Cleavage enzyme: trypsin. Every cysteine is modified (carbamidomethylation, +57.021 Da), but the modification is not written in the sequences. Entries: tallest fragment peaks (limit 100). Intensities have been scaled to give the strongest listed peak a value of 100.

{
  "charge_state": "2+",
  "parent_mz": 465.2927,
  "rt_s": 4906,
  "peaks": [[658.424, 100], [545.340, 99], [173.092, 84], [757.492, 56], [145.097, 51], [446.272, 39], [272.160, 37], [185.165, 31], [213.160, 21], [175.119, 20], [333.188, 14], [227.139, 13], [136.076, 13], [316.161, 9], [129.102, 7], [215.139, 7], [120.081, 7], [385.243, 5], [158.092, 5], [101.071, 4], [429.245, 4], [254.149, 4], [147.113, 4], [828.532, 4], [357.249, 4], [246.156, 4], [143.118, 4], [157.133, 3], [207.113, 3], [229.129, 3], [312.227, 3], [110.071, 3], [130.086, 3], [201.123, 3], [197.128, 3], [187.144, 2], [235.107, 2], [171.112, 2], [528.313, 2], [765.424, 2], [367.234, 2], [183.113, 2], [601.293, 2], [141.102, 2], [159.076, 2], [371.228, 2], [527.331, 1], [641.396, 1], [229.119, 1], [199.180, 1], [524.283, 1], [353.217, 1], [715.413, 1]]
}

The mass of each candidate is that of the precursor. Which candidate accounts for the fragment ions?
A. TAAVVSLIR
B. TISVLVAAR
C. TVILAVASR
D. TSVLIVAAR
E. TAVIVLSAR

Answer: E

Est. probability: 0.99
Peak identities:
y1	175.119
y2	246.156
y3	333.188
y4	446.272
y5	545.340
y6	658.424
y7	757.492
y8	828.532
b2	173.092
b3	272.160
b4	385.243
y1-NH3	158.092
y2-NH3	229.129
y3-NH3	316.161
y4-NH3	429.245
y5-H2O	527.331
y5-NH3	528.313
y6-NH3	641.396
b3-H2O	254.149
b4-H2O	367.234
a2	145.097
a4	357.249
internal-AV-CO	143.118
internal-SA	159.076
internal-AV	171.112
internal-LS-H2O	183.113
internal-VI-CO	185.165
internal-LS	201.123
internal-VI	213.160
internal-VIV	312.227
internal-VLSA	371.228